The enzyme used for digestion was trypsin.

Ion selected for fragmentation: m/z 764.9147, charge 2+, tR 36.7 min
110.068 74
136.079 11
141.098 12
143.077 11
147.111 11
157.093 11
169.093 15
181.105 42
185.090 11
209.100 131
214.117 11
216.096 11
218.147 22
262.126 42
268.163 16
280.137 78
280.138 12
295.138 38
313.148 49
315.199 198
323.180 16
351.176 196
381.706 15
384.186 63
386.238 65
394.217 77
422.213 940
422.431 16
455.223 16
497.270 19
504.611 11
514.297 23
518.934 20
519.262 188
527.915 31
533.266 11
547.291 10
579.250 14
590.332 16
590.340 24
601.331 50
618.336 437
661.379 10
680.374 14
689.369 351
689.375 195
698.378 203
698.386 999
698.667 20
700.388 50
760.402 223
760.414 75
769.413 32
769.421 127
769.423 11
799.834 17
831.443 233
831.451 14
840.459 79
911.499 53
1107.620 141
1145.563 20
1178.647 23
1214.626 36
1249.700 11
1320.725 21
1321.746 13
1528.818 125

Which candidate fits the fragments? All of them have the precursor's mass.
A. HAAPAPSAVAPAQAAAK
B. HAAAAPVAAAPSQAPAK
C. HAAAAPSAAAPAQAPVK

B
Matches among the b and y ions: 6 for A, 24 for B and 10 for C.

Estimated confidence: 99%
Assignments: y(1) 147.111, y(2) 218.147, y(3) 315.199, y(4) 386.238, y(5) 514.297, y(6) 601.331, y(7) 698.386, y(8) 769.421, y(9) 840.459, y(10) 911.499, y(12) 1107.620, y(13) 1178.647, y(14) 1249.700, y(15) 1320.725, b(2) 209.100, b(3) 280.138, b(4) 351.176, b(5) 422.213, b(6) 519.262, b(7) 618.336, b(8) 689.375, b(9) 760.414, b(10) 831.451, b(14) 1214.626, y(5)-NH3 497.270, y(7)-H2O 680.374, b(3)-H2O 262.126, a(2) 181.105, a(4) 323.180, a(5) 394.217, a(7) 590.340, a(8) 661.379, p 1528.818, int(PS) 185.090, int(AAA) 214.117, int(SQ) 216.096, int(PSQ-H2O) 295.138, int(PSQ) 313.148, int(APSQ) 384.186